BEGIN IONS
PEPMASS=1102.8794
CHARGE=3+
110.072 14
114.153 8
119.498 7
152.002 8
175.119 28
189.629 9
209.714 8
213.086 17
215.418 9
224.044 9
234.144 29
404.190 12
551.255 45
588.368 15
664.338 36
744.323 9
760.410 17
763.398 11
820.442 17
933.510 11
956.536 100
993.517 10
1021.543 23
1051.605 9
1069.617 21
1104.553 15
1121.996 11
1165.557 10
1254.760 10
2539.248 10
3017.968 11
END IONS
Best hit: LQHVQVDISPDIAAGQDLQDGDEVVIFNDR
How sure: 0.60
Could also be: another sequence or form (confidence 0.40)
Observed mass: 3305.616 Da
Interpreted peaks:
551.26 y4
664.34 y5
175.12 y1
820.44 b7
110.07 H immonium
404.19 y3
933.51 b8
763.40 y6

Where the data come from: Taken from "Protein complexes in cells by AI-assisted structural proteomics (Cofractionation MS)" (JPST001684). The sample comes from Bacillus subtilis subsp. subtilis str. 168. Recorded for this sample: strain: 168. The proteins underwent trypsin digestion. For these measurements the instrument was Q Exactive.